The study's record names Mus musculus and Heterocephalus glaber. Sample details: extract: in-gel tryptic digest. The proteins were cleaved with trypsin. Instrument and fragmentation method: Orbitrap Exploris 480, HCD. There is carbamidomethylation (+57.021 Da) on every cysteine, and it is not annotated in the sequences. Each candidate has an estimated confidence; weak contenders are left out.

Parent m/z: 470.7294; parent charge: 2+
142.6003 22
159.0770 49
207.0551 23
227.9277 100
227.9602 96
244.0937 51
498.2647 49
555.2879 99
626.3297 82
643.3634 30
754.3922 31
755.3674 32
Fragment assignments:
498.2647 → y4
555.2879 → y5 +G
626.3297 → y6 +A
754.3922 → y8 +GA
244.0937 → b3 +DAG
159.0770 → a2
Proposed sequence: DAGAAGPPER (near certain)
Molecular formula: C38H61N13O15; Monoisotopic mass: 939.4410 Da; Precursor mass error: +3.4 ppm; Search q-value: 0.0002; Observed mass: 939.444 Da